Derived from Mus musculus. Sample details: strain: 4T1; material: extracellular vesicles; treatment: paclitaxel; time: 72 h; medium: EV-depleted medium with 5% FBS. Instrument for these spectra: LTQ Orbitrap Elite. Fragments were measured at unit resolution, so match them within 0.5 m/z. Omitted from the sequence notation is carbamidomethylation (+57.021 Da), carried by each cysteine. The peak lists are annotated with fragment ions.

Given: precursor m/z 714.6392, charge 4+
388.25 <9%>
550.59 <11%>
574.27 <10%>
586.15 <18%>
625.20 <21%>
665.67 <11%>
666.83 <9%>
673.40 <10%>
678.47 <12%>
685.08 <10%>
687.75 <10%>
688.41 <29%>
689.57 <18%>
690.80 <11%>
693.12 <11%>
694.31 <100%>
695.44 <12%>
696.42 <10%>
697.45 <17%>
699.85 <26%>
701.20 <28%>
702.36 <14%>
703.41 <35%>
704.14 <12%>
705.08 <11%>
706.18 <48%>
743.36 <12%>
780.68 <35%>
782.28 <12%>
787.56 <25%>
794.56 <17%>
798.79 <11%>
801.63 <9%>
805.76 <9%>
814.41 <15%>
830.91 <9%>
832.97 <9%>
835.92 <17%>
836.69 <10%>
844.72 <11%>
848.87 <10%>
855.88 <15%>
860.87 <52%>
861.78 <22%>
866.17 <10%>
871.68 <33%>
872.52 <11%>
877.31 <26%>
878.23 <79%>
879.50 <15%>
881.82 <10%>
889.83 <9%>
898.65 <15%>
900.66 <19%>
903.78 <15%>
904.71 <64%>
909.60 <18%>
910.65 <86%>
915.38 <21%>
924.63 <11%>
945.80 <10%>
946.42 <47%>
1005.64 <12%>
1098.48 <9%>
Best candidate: unassigned